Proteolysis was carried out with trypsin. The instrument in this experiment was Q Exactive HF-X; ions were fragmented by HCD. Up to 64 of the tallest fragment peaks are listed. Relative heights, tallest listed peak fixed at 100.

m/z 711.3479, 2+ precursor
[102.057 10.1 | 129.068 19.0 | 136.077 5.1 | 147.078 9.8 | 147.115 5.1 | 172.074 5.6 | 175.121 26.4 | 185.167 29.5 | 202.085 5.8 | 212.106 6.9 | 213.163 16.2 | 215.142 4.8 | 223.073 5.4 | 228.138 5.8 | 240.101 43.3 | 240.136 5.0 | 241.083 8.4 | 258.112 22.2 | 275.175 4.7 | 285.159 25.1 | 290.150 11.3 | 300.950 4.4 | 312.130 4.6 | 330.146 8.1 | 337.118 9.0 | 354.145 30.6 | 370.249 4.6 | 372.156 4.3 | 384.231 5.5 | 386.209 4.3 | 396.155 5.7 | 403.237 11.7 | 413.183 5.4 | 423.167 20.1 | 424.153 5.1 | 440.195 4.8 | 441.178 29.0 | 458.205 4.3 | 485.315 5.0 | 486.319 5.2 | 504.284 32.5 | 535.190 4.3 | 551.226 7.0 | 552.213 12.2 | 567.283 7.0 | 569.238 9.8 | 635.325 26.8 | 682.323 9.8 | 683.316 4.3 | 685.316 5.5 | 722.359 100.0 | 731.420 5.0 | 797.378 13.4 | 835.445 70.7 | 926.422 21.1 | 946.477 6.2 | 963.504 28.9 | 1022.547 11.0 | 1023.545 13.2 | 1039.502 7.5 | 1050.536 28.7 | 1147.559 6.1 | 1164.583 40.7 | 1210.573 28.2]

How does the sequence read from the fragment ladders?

A neutral mass of 1420.681 Da follows from the precursor at m/z 711.3479 with charge 2+.

Take water plus a proton (19.018) as the start and read the y series from the C-terminus:
y1 175.121: +156.103 = R
y2 290.150: +115.029 = D
y3 403.237: +113.087 = L/I
y4 504.284: +101.047 = T
y5 635.325: +131.041 = M
y6 722.359: +87.034 = S
y7 835.445: +113.086 = L/I
y8 963.504: +128.059 = Q
y9 1050.536: +87.032 = S
y10 1164.583: +114.047 = N
Last y ion to MH+: 257.11 = possibly A + W, or E + Q

With a proton (1.007) as the starting point, the b ladder from the N-terminus reads:
b2 258.112: +257.105 = possibly A + W, or E + Q
b3 372.156: +114.044 = N

From these steps alone: (257.105 Da)NSQLSMTLDR. L stands for leucine or isoleucine, which have the same mass.

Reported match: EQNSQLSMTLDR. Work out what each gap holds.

257.105 Da is EQ, whose residues add up to 257.101.
The whole peptide comes to 1420.662 Da, against 1420.681 measured.

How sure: 0.99
Fragment matches: 102.057 -> a1 | 175.121 -> y1 | 202.085 -> int. NS | 215.142 -> int. TL | 240.101 -> b2-H2O | 241.083 -> b2-NH3 | 258.112 -> b2 | 290.150 -> y2 | 330.146 -> int. QNS | 354.145 -> b3-H2O | 372.156 -> b3 | 386.209 -> y3-NH3 | 403.237 -> y3 | 441.178 -> b4-H2O | 458.205 -> int. QNSQ | 504.284 -> y4 | 569.238 -> b5-H2O | 635.325 -> y5 | 682.323 -> b6-H2O | 722.359 -> y6 | 835.445 -> y7 | 946.477 -> y8-NH3 | 963.504 -> y8 | 1050.536 -> y9 | 1147.559 -> y10-NH3 | 1164.583 -> y10
Apparently also in the isolation window: VLGNIETEYEQK/2 at m/z 711.87, with 147.115 -> y1 | 213.163 -> b2 | 275.175 -> y2 | 384.231 -> b4 | 567.283 -> y4 | 797.378 -> y6 | 926.422 -> y7 | 1039.502 -> y8 | 1210.573 -> y10